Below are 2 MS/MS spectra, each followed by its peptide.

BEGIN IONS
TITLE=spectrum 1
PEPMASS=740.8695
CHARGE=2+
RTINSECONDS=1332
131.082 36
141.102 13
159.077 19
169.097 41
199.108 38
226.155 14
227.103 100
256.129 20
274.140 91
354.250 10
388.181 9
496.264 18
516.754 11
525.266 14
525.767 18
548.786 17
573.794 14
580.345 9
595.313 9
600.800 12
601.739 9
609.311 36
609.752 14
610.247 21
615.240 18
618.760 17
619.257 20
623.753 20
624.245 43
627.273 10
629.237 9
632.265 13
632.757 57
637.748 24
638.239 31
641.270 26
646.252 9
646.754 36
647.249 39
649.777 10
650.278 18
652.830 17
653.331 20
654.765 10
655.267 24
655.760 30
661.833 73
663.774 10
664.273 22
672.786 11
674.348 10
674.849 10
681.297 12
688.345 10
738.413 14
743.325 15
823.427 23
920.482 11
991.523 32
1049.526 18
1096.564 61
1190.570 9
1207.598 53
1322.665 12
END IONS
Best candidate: SAPEPKKPEENPAS - confident, 99%
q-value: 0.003; Cleavage: one end was not made by the enzyme; Order not fixed by the main ion series: S1-A2, P5-K7, P8-E10
Identified fragments: 274.140 -> y3, 388.181 -> y4, 743.325 -> y7, 1096.564 -> y10, 548.786 -> y10^2+, 1322.665 -> y12, 661.833 -> y12^2+, 159.077 -> b2, 256.129 -> b3, 738.413 -> b7, 1207.598 -> b11, 652.830 -> b12^2+, 688.345 -> b13^2+, 629.237 -> y6-NH3, 1190.570 -> b11-NH3, 131.082 -> a2, 354.250 -> int. PKK, 580.345 -> int. PEPKK, 653.331 -> b12^2+ 13C

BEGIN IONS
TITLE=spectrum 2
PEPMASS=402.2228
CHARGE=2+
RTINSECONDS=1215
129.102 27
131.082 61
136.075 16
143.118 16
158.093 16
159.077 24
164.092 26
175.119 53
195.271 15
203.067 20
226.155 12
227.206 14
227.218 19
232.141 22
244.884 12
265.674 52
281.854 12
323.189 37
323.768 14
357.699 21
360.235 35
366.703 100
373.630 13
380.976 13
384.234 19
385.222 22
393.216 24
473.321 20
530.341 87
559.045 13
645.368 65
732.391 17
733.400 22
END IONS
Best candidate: ASDGLKGR - confident, 99%
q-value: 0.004; Cleavage: one end was not made by the enzyme; Order not fixed by the main ion series: none
Identified fragments: 175.119 -> y1, 232.141 -> y2, 360.235 -> y3, 473.321 -> y4, 530.341 -> y5, 265.674 -> y5^2+, 645.368 -> y6, 323.189 -> y6^2+, 366.703 -> y7^2+, 159.077 -> b2, 158.093 -> y1-NH3, 357.699 -> y7-H2O^2+, 131.082 -> a2, 393.216 -> parent-H2O^2+, 203.067 -> int. SD

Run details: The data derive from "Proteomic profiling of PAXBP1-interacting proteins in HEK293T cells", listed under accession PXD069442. The origin of the sample is Homo sapiens. Coomassie-stained gel slices destained, reduced (DTT), alkylated (iodoacetamide), trypsin-digested overnight; peptides on Acclaim PepMap C18 nano-column, EASY-nLC 1200, Orbitrap Exploris 480 with FAIMS (CV -45 V), DDA, HCD NCE 29%. Sample conditions: strain: HEK293T; material: cells; extract: in-gel tryptic digest of gel slices. Proteins were digested with trypsin. Fragment ions were generated by HCD.